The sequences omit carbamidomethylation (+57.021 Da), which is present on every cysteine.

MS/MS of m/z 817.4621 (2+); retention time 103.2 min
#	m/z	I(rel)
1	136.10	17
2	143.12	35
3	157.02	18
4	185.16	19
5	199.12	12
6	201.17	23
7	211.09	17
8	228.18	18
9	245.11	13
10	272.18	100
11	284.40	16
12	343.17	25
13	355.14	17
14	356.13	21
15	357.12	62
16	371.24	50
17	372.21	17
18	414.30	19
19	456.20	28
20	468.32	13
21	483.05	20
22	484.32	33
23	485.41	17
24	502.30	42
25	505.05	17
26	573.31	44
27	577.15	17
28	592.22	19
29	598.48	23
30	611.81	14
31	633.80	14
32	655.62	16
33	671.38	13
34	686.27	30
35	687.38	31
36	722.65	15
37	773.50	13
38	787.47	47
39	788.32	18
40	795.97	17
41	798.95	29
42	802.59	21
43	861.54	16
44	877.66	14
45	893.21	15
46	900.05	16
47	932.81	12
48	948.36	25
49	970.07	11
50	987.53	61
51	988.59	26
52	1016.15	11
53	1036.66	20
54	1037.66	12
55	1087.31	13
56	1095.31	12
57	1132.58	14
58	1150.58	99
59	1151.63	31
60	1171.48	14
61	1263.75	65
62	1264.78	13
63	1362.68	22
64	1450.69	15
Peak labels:
  136.10 Imm-Y
  143.12 b2+
  272.18 b3+
  343.17 a4+
  371.24 b4+
  372.21 b4+ isotope
  456.20 a5+
  484.32 b5+
  502.30 y4+
  573.31 y5+
  787.47 y7+
  788.32 y7+ isotope
  987.53 y9+
  988.59 y9+ isotope
  1132.58 b11+
  1150.58 y10+
  1151.63 y10+ isotope
  1263.75 y11+
  1264.78 y11+ isotope
  1362.68 y12+
Candidate sequences:
* AAEVLYSLTLANIQK [very strong]
Modified residues: none
Chemical formula: C74H124N18O23
Theoretical neutral mass: 1632.9087 Da
Precursor mass error: +0.6 ppm
Matched intensity: 50%
Backbone bonds with an ion: 8 of 14
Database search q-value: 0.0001
Source protein: Alpha-mannosidase (man2a1, A0A0R4IVS5)
Location: 528-542
Taxon: Danio rerio
Precursor neutral mass: 1632.910 Da
Residues the ladder does not order: S7-L8, T9-L10, N12-K15

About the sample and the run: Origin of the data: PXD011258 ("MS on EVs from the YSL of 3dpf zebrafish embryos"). Origin (species): Danio rerio. Embryos dissociated with collagenase I; exosomes isolated from supernatant by ultracentrifugation; GFP-trap enrichment; nanoLC C18 100 min gradient on Orbitrap Fusion, HCD with ion trap MS2. Sample details: material: extracellular vesicles. enzyme=trypsin. These are HCD spectra acquired on LTQ Orbitrap. Fragment masses are of low resolution, good to about 0.5 m/z.